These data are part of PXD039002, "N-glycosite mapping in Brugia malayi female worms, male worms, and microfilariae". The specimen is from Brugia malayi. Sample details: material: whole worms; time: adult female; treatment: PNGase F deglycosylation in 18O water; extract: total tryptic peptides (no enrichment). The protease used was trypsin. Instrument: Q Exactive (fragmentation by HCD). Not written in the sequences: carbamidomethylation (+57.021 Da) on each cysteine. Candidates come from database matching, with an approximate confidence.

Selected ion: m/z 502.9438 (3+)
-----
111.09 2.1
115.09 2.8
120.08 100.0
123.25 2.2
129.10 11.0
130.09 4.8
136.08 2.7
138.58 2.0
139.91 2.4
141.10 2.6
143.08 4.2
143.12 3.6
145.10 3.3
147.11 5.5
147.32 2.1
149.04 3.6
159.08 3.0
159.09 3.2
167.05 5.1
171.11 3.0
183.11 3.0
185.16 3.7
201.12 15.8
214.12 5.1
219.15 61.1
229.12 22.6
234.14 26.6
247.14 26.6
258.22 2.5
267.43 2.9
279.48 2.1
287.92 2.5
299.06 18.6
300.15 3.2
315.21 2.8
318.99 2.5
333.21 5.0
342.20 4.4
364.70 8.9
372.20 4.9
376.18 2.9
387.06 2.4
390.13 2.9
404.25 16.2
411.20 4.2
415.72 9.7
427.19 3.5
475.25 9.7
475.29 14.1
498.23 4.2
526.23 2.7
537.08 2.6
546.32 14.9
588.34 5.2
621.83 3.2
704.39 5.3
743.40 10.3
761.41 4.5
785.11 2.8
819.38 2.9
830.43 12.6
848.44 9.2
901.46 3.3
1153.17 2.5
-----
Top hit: FVIDLASGGTAAAVSK [near certain, 99%]
PTMs: none | Precursor mass error: +0.4 ppm | Protein's organism: Brugia malayi | Measured neutral mass: 1505.810 Da | Order not shown by the fragments: F1-V2, I3-D4, G9-T10
Fragment matches:
-----
111.09 2.1 "n/a"
115.09 2.8 "int AA-CO"
120.08 100.0 "immonium F"
123.25 2.2 "n/a"
129.10 11.0 "y1-H2O"
130.09 4.8 "y1-NH3"
136.08 2.7 "n/a"
138.58 2.0 "n/a"
139.91 2.4 "n/a"
141.10 2.6 "n/a"
143.08 4.2 "int AA"
143.12 3.6 "int AV-CO"
145.10 3.3 "n/a"
147.11 5.5 "y1"
147.32 2.1 "n/a"
149.04 3.6 "n/a"
159.08 3.0 "int AS"
159.09 3.2 "n/a"
167.05 5.1 "n/a"
171.11 3.0 "int AV"
183.11 3.0 "n/a"
185.16 3.7 "n/a"
201.12 15.8 "int ID-CO"
214.12 5.1 "int AAA"
219.15 61.1 "a2"
229.12 22.6 "int ID"
234.14 26.6 "y2"
247.14 26.6 "b2"
258.22 2.5 "n/a"
267.43 2.9 "n/a"
279.48 2.1 "n/a"
287.92 2.5 "n/a"
299.06 18.6 "n/a"
300.15 3.2 "int DLA"
315.21 2.8 "n/a"
318.99 2.5 "n/a"
333.21 5.0 "y3"
342.20 4.4 "int IDL"
364.70 8.9 "n/a"
372.20 4.9 "y9-H2O^2"
376.18 2.9 "n/a"
387.06 2.4 "n/a"
390.13 2.9 "n/a"
404.25 16.2 "y4"
411.20 4.2 "n/a"
415.72 9.7 "y10-H2O^2"
427.19 3.5 "n/a"
475.25 9.7 "b4"
475.29 14.1 "y5"
498.23 4.2 "n/a"
526.23 2.7 "n/a"
537.08 2.6 "n/a"
546.32 14.9 "y6"
588.34 5.2 "b5"
621.83 3.2 "y14-H2O^2"
704.39 5.3 "y8"
743.40 10.3 "y9-H2O"
761.41 4.5 "y9"
785.11 2.8 "n/a"
819.38 2.9 "n/a"
830.43 12.6 "y10-H2O"
848.44 9.2 "y10"
901.46 3.3 "y11-H2O"
1153.17 2.5 "n/a"
-----